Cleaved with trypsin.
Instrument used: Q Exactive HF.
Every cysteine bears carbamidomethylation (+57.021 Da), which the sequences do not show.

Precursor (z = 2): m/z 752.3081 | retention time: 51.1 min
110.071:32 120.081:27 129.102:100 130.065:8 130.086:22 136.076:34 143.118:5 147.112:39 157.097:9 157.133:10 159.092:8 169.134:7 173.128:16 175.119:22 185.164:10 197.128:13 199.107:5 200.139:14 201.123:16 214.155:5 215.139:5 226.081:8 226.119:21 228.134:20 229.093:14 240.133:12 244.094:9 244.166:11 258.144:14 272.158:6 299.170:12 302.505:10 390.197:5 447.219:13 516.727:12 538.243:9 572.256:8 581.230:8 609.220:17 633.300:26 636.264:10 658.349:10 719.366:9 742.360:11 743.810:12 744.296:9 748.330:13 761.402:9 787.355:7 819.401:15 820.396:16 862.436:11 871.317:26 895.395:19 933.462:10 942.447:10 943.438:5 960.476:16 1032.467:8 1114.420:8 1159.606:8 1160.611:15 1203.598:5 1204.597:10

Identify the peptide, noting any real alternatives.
{"[+42.0106]-AENDHFDWGNEK": 0.99}

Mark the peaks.
ion	m/z
immonium H	110.071
immonium F	120.081
y1-H2O	129.102
y1-NH3	130.086
y1	147.112
immonium W	159.092
y2-H2O	258.144
y3	390.197
y4	447.219
y8 2+	516.727
a5	581.230
b5	609.220
y5	633.300
precursor-NH3 2+	743.810
y6	748.330
b7	871.317
y7	895.395
y8	1032.467
b9	1114.420

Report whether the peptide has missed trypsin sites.
None.

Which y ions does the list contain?
y1, y3, y4, y5, y6, y7 and y8.

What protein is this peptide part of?
Cleavage stimulation factor subunit 3 (A0A7M7QQU1), residues 2 to 13.

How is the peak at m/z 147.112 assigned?
The signal at m/z 147.112 is annotated y1: the last residue (K), charge 1+.